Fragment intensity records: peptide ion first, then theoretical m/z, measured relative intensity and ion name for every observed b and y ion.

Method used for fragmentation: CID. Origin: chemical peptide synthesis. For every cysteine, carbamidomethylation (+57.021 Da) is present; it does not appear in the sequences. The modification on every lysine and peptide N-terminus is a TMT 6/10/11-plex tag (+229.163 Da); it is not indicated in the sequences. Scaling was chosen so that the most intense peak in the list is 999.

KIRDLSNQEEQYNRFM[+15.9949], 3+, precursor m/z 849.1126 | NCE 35
486.324 833 b(4)++
586.382 166 b(6)++
587.428 166 b(1)
643.403 166 b(7)++
700.512 166 b(2)
707.433 166 b(8)++
731.307 999 y(11)++
771.954 666 b(9)++
836.475 333 b(10)++
900.504 333 b(11)++
1003.430 166 y(7)
1039.058 166 b(13)++

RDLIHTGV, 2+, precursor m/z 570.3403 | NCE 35
175.108 10 y(2)
276.155 50 y(3)
364.237 60 b(4)++
386.271 100 b(1)
413.214 240 y(4)
432.766 999 b(5)++
483.290 260 b(6)++
501.298 500 b(2)
511.801 669 b(7)++
526.298 170 y(5)
614.382 100 b(3)
639.382 290 y(6)
727.466 370 b(4)
754.409 40 y(7)
864.525 160 b(5)
965.573 40 b(6)

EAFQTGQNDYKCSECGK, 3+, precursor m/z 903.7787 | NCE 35
359.213 70 b(1)
376.276 20 y(1)
430.250 70 b(2)
433.297 30 y(2)
577.318 80 b(3)
593.328 100 y(3)
663.849 70 y(7)++
705.377 120 b(4)
722.370 40 y(4)
745.381 999 y(8)++
802.894 60 y(9)++
806.425 60 b(5)
809.402 70 y(5)
859.916 80 y(10)++
863.446 30 b(6)
870.951 80 b(11)++
923.945 20 y(11)++
950.967 30 b(12)++
952.456 100 y(12)++
969.433 110 y(6)
991.505 40 b(7)
994.483 50 b(13)++
1002.980 100 y(13)++
1059.004 110 b(14)++
1067.009 50 y(14)++
1105.548 40 b(8)
1139.019 20 b(15)++
1140.543 150 y(15)++
1167.530 40 b(16)++
1176.062 130 y(16)++
1220.574 360 b(9)
1326.691 20 y(7)
1383.638 30 b(10)
1489.754 30 y(8)

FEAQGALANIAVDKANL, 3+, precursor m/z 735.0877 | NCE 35
246.145 48 y(2)
377.239 48 b(1)
577.318 666 b(3)
593.853 48 y(9)++
629.372 951 y(10)++
674.440 190 y(4)
685.914 523 y(11)++
705.377 190 b(4)
721.432 143 y(12)++
789.467 333 y(5)
833.435 143 b(6)
888.535 238 y(6)
914.012 48 y(16)++
944.041 714 b(14)++
946.520 143 b(7)
959.572 523 y(7)
979.559 999 b(15)++
1017.557 95 b(8)
1036.581 95 b(16)++
1131.600 95 b(9)
1257.736 48 y(10)
1315.721 95 b(11)

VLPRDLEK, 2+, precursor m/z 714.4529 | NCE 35
329.239 360 b(1)
376.276 539 y(1)
405.755 50 b(5)++
442.323 440 b(2)
462.297 20 b(6)++
493.795 190 y(6)++
505.318 110 y(2)
526.819 230 b(7)++
539.375 10 b(3)
550.337 130 y(7)++
618.402 999 y(3)
695.477 210 b(4)
733.429 230 y(4)
810.503 789 b(5)
889.530 20 y(5)
923.588 60 b(6)
986.583 340 y(6)
1052.630 460 b(7)
1099.667 200 y(7)

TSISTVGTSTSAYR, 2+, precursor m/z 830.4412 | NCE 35
331.218 230 b(1)
338.182 20 y(2)
409.219 50 y(3)
418.250 410 b(2)
496.251 90 y(4)
531.334 360 b(3)
597.299 100 y(5)
618.366 310 b(4)
621.820 20 y(12)++
684.331 160 y(6)
719.414 400 b(5)
785.379 200 y(7)
818.482 360 b(6)
842.400 679 y(8)
875.504 230 b(7)
941.469 430 y(9)
976.551 270 b(8)
1042.516 330 y(10)
1063.583 90 b(9)
1129.548 999 y(11)
1164.631 60 b(10)
1242.632 280 y(12)
1251.663 60 b(11)
1322.700 100 b(12)
1329.664 460 y(13)
1485.763 180 b(13)